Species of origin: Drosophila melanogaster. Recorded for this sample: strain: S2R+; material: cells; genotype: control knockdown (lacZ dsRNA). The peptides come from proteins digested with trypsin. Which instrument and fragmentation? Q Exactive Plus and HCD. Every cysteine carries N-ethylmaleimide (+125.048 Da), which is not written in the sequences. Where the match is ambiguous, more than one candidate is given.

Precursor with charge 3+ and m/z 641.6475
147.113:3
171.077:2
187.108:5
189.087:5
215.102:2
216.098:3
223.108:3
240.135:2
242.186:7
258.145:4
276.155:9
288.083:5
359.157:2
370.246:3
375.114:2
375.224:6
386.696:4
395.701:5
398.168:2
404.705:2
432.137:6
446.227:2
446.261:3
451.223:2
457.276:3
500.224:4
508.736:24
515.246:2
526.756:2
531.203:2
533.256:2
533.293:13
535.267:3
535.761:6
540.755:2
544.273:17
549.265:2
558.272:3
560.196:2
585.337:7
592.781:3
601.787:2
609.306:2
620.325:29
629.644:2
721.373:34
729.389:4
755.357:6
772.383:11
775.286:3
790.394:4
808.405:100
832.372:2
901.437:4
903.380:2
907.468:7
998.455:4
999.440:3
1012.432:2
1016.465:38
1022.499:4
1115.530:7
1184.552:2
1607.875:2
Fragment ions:
* 147.113 = y1
* 171.077 = int ST-H2O
* 187.108 = int VS
* 189.087 = int ST
* 215.102 = int DV
* 216.098 = int QS
* 242.186 = b2
* 258.145 = y2-H2O
* 276.155 = y2
* 288.083 = int GDD
* 370.246 = b3
* 375.114 = int SGDD
* 375.224 = y3
* 395.701 = y8-H2O++
* 404.705 = y8++
* 446.261 = y4
* 451.223 = b9++
* 457.276 = b4
* 500.224 = b10-NH3++
* 508.736 = b10++
* 533.293 = y5
* 549.265 = b11-H2O++
* 558.272 = b11++
* 585.337 = b5
* 592.781 = b12-H2O++
* 601.787 = b12++
* 620.325 = y6
* 721.373 = y7
* 729.389 = b7
* 790.394 = y8-H2O
* 808.405 = y8
* 832.372 = y17-H2O++
* 901.437 = b9
* 907.468 = y9
* 998.455 = b10-H2O
* 999.440 = b10-NH3
* 1016.465 = b10
* 1022.499 = y10
* 1115.530 = b11
* 1184.552 = b12-H2O
Top hit: LKQSQGSGDDVSTSSAVEK
Reliability: almost certain, 99%
Close rivals: none in contention
Chemical formula: C77H131N23O34
Precursor mass error: -1.1 ppm
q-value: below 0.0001